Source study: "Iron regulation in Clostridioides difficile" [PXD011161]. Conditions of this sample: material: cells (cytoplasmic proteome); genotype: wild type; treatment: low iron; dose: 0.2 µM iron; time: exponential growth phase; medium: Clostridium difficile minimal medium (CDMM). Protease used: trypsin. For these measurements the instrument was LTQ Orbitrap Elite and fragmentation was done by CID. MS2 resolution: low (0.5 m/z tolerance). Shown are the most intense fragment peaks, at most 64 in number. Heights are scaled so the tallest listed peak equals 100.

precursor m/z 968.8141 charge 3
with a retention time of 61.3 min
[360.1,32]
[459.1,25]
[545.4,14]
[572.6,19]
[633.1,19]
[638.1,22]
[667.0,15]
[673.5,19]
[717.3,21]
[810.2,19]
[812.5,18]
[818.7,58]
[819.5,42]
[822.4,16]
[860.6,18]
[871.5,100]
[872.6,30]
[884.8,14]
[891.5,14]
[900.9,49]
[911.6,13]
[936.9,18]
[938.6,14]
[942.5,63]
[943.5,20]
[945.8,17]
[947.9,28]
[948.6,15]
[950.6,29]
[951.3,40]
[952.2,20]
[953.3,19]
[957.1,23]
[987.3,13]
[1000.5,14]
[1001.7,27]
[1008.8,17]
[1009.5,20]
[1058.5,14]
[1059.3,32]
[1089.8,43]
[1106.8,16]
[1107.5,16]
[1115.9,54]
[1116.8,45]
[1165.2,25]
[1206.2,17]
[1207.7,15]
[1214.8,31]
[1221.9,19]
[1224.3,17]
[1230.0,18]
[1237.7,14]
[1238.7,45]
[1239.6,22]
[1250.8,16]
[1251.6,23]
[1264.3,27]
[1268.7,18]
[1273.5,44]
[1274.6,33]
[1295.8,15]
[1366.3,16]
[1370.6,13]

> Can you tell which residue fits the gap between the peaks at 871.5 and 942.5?
Taking the difference yields 71.0, in agreement with alanine (A), residue mass 71.0.

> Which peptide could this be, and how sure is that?
ITTIFVNNTTYGM[+15.9949]TGGQM[+15.9949]APTTLVGQR (prob. 0.99)

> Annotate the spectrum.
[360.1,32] y3
[459.1,25] ?
[545.4,14] y10²⁺
[572.6,19] ?
[633.1,19] ?
[638.1,22] ?
[667.0,15] ?
[673.5,19] y6
[717.3,21] ?
[810.2,19] ?
[812.5,18] ?
[818.7,58] y16²⁺
[819.5,42] ?
[822.4,16] ?
[860.6,18] ?
[871.5,100] y8
[872.6,30] y8 iso1
[884.8,14] ?
[891.5,14] y17-H2O²⁺
[900.9,49] y17²⁺
[911.6,13] ?
[936.9,18] ?
[938.6,14] ?
[942.5,63] y9
[943.5,20] y9 iso1
[945.8,17] ?
[947.9,28] ?
[948.6,15] ?
[950.6,29] ?
[951.3,40] y18²⁺
[952.2,20] ?
[953.3,19] ?
[957.1,23] ?
[987.3,13] ?
[1000.5,14] ?
[1001.7,27] y19²⁺
[1008.8,17] ?
[1009.5,20] ?
[1058.5,14] y20²⁺
[1059.3,32] ?
[1089.8,43] ?
[1106.8,16] ?
[1107.5,16] ?
[1115.9,54] y21²⁺
[1116.8,45] ?
[1165.2,25] y22²⁺
[1206.2,17] ?
[1207.7,15] ?
[1214.8,31] b23-H2O²⁺
[1221.9,19] ?
[1224.3,17] ?
[1230.0,18] ?
[1237.7,14] ?
[1238.7,45] y23²⁺
[1239.6,22] ?
[1250.8,16] ?
[1251.6,23] b11-NH3
[1264.3,27] ?
[1268.7,18] b11
[1273.5,44] b24²⁺
[1274.6,33] y12
[1295.8,15] ?
[1366.3,16] ?
[1370.6,13] ?